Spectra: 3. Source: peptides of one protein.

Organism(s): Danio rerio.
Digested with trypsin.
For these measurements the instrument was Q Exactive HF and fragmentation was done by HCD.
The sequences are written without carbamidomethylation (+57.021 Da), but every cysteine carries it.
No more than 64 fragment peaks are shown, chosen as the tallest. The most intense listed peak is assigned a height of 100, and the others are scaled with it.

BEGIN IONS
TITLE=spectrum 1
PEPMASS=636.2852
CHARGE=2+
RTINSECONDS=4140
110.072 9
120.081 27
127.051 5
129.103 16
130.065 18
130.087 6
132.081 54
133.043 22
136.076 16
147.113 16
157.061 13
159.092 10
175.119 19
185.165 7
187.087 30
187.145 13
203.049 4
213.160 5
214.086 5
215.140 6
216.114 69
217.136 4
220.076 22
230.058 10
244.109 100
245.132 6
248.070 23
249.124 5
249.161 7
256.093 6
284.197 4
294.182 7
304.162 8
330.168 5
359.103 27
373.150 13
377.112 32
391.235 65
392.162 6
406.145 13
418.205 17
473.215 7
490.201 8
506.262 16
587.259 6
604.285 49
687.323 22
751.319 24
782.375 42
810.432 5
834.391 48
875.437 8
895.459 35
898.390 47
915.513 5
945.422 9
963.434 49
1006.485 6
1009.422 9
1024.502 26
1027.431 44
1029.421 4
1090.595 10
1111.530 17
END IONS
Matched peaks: imm F (120.081), y1-H2O (129.103), y1-NH3 (130.087), a1 (133.043), y1 (147.113), a2 (220.076), b2-H2O (230.058), b2 (248.070), y2 (294.182), internal SEL (330.168), b3-H2O (359.103), b3 (377.112), y3 (391.235), b4 (490.201), y4 (506.262), y6 (782.375), y7 (895.459), y8-H2O (1006.485), y8 (1024.502), y9 (1111.530)
Interpretation: CSELFEDPFK
Match probability: 0.99
Could also be: none
Apparently also in the isolation window: GWEFM(ox)WNER (2+), giving y1 (175.119), b2 (244.109), y2 (304.162), b3 (373.150), y3 (418.205), y4 (604.285), y5 (751.319), y6 (898.390), y7 (1027.431)

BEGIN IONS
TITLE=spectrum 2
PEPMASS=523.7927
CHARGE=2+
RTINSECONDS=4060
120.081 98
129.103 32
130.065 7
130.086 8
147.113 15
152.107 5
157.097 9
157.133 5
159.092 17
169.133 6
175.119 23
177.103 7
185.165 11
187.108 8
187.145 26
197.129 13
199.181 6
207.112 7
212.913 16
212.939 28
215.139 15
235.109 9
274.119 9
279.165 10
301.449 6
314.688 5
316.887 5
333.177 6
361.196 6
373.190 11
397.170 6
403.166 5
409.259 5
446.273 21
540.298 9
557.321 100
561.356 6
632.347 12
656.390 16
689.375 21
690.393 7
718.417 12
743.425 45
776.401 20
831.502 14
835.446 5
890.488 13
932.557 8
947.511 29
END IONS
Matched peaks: imm F (120.081), a2 (129.103), b2 (157.097), imm W (159.092), internal VP-CO (169.133), y1 (175.119), internal SV (187.108), internal VP (197.129), internal FS-CO (207.112), internal FS (235.109), y4++ (279.165), y2 (361.196), b4-H2O (373.190), y4-NH3 (540.298), y4 (557.321), y5 (656.390), y6 (743.425), y7 (890.488), y8 (947.511)
Interpretation: VGFSVPVWR
Match probability: 0.99
Could also be: none

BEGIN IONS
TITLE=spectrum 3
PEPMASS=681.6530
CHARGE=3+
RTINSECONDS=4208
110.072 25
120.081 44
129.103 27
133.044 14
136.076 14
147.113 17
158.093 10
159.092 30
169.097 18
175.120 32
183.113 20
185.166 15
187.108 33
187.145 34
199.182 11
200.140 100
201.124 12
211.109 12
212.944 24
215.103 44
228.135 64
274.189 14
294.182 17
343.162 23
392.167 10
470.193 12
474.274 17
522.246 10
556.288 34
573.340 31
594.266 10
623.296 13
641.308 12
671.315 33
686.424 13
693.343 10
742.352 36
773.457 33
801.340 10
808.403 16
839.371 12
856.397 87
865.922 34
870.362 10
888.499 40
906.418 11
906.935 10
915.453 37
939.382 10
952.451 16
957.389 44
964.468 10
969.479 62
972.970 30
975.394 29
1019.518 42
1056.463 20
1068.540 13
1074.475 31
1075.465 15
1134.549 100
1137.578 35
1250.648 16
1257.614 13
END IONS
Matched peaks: imm H (110.072), imm F (120.081), imm C(cam) (133.044), y1-NH3 (158.093), y1 (175.120), b7-H2O++ (392.167), b5-H2O (522.246), y4 (556.288), b6-H2O (623.296), b6 (641.308), y5 (671.315), y6 (742.352), b7 (801.340), y7-NH3 (839.371), y7 (856.397), b8-H2O (870.362), y8-NH3 (952.451), b9-H2O (957.389), y8 (969.479), b9 (975.394), b10-H2O (1056.463), y9 (1068.540), b10 (1074.475), y10-H2O (1137.578)
Interpretation: HGPFTTCSSVLNADSFFR
Match probability: 0.99
Could also be: none

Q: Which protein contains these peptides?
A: MAM and LDL-receptor class A domain-containing protein 1 isoform X1 (wu:fb63a08, A0AC58HW96).